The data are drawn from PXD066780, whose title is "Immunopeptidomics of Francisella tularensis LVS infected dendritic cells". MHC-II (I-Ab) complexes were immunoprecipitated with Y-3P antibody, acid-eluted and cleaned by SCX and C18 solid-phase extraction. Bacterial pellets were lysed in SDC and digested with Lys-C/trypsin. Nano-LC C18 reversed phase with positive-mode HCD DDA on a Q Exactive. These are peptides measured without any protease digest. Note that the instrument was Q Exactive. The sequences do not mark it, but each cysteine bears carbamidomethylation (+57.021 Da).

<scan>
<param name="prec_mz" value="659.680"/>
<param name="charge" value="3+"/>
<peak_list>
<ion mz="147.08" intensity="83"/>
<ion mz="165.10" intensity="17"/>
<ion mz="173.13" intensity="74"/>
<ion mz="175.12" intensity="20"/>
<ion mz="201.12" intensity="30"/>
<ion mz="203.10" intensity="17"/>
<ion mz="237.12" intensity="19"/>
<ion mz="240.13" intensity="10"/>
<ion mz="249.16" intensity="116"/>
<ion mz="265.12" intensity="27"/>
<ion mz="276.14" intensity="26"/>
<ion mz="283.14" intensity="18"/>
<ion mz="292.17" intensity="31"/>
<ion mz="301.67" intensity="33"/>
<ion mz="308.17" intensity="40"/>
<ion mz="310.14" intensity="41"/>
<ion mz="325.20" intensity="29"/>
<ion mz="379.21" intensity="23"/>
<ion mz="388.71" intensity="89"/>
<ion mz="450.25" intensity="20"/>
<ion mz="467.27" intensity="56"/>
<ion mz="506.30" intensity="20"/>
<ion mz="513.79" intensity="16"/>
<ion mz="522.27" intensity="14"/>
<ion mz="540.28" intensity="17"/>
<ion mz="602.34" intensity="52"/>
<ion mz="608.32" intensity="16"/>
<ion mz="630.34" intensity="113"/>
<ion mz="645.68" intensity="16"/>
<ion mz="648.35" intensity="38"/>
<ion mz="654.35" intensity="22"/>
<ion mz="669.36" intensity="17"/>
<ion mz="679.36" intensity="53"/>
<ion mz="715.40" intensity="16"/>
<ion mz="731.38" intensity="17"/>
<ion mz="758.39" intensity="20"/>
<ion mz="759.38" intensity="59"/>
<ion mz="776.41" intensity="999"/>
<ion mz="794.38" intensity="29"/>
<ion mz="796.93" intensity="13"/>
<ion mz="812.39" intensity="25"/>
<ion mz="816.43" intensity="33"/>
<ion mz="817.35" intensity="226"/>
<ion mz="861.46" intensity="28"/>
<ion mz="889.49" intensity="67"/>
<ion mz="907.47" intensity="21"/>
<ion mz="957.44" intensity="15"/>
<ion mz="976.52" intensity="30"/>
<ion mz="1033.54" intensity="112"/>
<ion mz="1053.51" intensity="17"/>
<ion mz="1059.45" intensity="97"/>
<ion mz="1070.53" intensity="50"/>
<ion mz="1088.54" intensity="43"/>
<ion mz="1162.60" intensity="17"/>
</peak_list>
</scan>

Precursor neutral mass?
1976.018 Da, the result of (m/z minus 1.00728) times 3.

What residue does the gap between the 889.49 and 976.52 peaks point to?
Peak-to-peak difference 87.03; matches serine (S), residue mass 87.03.

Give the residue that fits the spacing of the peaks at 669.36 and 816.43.
Spacing 147.07 -> phenylalanine (F), residue mass 147.07.

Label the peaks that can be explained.
| m/z | ion |
|---|---|
| 147.08 | y1 +Q |
| 310.14 | y2 +Y |
| 608.32 | y5 +RAA |
| 679.36 | y6 +A |
| 776.41 | y7 +P |
| 388.71 | y7++ |
| 889.49 | y8 +L |
| 976.52 | y9 +S |
| 1033.54 | y10 +G |
| 506.30 | b4 |
| 669.36 | b5 +Y |
| 816.43 | b6 +F |
| 1088.54 | b9 +QGS |
| 759.38 | y7-NH3 |
| 1070.53 | b9-H2O |
| 907.47 | b16-NH3++ |
| 249.16 | a2 |
| 173.13 | int. SL-CO |
| 201.12 | int. SL |
| 237.12 | int. TY-CO |
| 265.12 | int. TY |
| 276.14 | int. FQ |
| 292.17 | int. YK |
| 325.20 | int. PAR |
| 467.27 | int. PARAA |
| 540.28 | int. KTYF |
| 630.34 | int. PARAAY |

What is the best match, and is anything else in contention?
1. IYKTYFQGSLPARAAYQ (99%)

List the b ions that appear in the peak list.
b4, b5, b6 and b9.